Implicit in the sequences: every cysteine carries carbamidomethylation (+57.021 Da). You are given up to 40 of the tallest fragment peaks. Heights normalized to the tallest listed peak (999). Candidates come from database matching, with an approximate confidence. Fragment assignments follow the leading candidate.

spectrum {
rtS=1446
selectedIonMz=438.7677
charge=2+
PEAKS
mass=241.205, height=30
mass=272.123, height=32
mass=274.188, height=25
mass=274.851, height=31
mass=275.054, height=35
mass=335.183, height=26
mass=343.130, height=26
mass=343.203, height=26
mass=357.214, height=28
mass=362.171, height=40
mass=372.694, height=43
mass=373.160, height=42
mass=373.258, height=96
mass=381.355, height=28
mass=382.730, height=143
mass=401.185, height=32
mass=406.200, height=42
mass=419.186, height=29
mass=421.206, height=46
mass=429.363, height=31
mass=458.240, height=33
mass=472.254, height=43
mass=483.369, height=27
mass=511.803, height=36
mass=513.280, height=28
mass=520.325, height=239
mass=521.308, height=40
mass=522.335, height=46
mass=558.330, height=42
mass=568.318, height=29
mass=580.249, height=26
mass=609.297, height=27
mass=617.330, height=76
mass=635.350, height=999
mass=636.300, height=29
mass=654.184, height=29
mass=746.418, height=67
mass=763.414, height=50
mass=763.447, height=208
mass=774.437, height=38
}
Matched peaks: 274.19 y2, 373.26 y3, 520.33 y4, 635.35 y5, 763.45 y6, 357.21 b3, 746.42 y6-17, 343.20 b6-17(2+), 362.17 int DFV
Possible sequences:
#1 LKDFVVR | high, 99%
Modifications: none
Formula: C41H69N11O10
Calculated monoisotopic mass: 875.5229 Da
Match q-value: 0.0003
Source protein: Isoleucine--tRNA ligase (ileS, Q9AAA5)
Residues: 86-92
Species: Caulobacter vibrioides

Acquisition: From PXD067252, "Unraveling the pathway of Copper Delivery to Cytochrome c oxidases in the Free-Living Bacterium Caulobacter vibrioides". Sample organism: Caulobacter vibrioides NA1000. Protein digestion was performed with trypsin. Instrument | timsTOF Pro.